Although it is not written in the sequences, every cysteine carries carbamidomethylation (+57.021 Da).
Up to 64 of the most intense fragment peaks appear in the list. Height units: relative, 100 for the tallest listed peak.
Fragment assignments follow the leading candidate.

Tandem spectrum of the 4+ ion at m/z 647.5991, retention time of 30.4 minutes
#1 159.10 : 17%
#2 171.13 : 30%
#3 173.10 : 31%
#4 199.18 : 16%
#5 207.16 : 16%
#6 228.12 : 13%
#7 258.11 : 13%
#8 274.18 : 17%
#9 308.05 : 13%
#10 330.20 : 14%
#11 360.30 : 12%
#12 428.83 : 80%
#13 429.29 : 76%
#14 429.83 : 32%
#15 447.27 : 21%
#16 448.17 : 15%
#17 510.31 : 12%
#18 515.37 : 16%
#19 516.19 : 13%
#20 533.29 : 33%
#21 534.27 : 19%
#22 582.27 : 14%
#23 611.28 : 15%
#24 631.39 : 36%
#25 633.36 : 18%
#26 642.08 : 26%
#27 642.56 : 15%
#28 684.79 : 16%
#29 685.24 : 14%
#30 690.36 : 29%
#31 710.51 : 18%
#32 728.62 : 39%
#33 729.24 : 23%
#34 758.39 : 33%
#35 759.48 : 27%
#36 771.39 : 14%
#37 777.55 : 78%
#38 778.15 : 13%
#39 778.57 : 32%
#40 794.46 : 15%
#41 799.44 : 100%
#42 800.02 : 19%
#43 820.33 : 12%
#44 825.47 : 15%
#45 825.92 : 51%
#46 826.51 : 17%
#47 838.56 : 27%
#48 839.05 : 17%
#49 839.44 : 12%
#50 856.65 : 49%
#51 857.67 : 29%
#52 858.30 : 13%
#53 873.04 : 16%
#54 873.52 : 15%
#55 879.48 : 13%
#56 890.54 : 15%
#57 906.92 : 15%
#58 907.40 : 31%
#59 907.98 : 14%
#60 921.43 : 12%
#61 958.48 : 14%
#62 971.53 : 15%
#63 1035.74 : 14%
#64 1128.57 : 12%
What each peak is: {"631.39": "y6", "856.65": "y8 +PK", "428.83": "y8²⁺", "907.40": "y16²⁺", "1035.74": "y18²⁺ +EQ", "728.62": "y19³⁺ +L", "777.55": "y20³⁺ +F", "825.92": "y22³⁺ +GS", "171.13": "b2 +LG", "258.11": "b3 +S", "1128.57": "b10", "330.20": "y3-NH3", "758.39": "b7-NH3", "800.02": "b14-H2O²⁺", "838.56": "y15²⁺ or y8-H2O", "857.67": "y8 13C"}
Best match: LGSFLEQHSELFEVDPKKGVSLK
Certainty: very strong
PTMs: none
Elemental formula: C118H187N29O36
Mass error: -0.8 ppm
Protein match: Nucleoplasmin-like domain-containing protein (CHLRE_12g551050v5, A0A2K3D658)
Organism: Chlamydomonas reinhardtii
Precursor neutral mass: 2586.367 Da
Order taken from the database: E6-Q7, H8-E10, L11-D15, P16-K17, K18-K23

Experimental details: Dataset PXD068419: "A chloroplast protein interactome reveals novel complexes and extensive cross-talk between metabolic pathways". This one is from Chlamydomonas reinhardtii. Sample conditions: material: cells; genotype: expressing Venus-3xFLAG-tagged chloroplast protein; treatment: anti-FLAG affinity purification; medium: TP medium, air bubbling, 150 umol photons m-2 s-1 light; extract: FLAG pull-down eluate, in-gel tryptic digest. The peptides result from digestion with trypsin. Source instrument: Orbitrap Fusion Lumos. The fragment scans are low resolution (about ±0.5 m/z).